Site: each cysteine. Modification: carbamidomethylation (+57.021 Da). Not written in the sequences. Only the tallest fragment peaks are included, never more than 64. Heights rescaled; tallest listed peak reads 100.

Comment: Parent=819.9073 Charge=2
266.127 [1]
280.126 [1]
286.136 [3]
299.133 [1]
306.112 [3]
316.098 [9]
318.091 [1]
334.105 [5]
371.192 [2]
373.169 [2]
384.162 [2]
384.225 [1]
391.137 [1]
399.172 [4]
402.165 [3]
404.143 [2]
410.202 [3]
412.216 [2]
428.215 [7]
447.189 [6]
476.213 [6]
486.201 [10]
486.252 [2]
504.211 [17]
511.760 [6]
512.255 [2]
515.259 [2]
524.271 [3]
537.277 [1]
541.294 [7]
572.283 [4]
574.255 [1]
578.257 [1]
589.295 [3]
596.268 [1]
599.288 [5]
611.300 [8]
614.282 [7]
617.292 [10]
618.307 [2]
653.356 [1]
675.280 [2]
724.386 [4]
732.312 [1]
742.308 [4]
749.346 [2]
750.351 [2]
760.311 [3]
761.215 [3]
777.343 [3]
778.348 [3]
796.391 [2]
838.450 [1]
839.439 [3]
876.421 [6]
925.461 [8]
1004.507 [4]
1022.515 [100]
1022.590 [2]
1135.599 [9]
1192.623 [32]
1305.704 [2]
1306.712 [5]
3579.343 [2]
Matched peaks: PSN internal 299.133, a3+ 306.112, b3-H2O+ 316.098, b3+ 334.105, LPSN internal 412.216, b4+ 447.189, a5+ 476.213, b5-H2O+ 486.201, b5+ 504.211, y9++ 511.760, y4+ 524.271, b6-H2O+ 599.288, y5+ 611.300, b6+ 617.292, y12++ 653.356, y6+ 724.386, y8+ 925.461, y9-H2O+ 1004.507, y9+ 1022.515, y10+ 1135.599, y11+ 1192.623, y12+ 1305.704
Leading candidate: DSMIGLPSNLSDYVK
P(correct): 99%
Competing matches: n/a
Monoisotopic mass: 1637.7971 Da; Error: +1.8 ppm; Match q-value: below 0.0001; Source protein: Probable pyruvate dehydrogenase protein X component, mitochondrial (SPCC1259.09c, O94709); Organism: Schizosaccharomyces pombe; Order taken from the database: D1-M3, S8-N9, D12-K15

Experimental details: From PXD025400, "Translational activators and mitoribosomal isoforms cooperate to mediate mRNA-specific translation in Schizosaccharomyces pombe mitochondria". The material is from Schizosaccharomyces pombe 927. The sample: material: mitochondria; extract: anti-cMyc immunoprecipitate. Cleavage enzyme: trypsin. Source instrument: timsTOF Pro.